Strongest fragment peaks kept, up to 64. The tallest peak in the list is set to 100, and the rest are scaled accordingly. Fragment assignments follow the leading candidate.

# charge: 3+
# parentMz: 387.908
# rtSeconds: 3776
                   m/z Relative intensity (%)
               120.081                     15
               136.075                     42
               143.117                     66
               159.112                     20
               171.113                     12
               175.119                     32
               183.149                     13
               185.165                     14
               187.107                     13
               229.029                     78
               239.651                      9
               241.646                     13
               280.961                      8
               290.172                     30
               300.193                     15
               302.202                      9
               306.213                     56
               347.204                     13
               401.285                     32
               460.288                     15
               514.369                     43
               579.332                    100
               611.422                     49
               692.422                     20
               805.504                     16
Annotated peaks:
* 175.12 = y1
* 241.65 = y4 2+
* 579.33 = y5
* 290.17 = y5 2+
* 692.42 = y6
* 805.50 = y7
* 171.11 = b2
* 143.12 = a2
* 300.19 = int LSV
Possible sequences:
1. GLSVIIPHVAR, probability 0.99
Chemical formula: C53H92N16O13; Calculated mass: 1160.7030 Da; Bonds covered: 6 of 10; From protein: Leucine-rich repeat-containing protein 14 (LRRC14, Q15048); Protein positions: 236-246; Measured neutral mass: 1160.702 Da; Order not shown by the fragments: G1-L2, S3-V4, H8-A10

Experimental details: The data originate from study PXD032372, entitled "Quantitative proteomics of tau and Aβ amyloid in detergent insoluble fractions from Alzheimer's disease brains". The specimen is from Homo sapiens. Sample conditions: material: frontal cortex; clinical group: Alzheimer's disease. Enzyme: trypsin. Fragment spectra were generated by HCD and measured on Orbitrap Eclipse.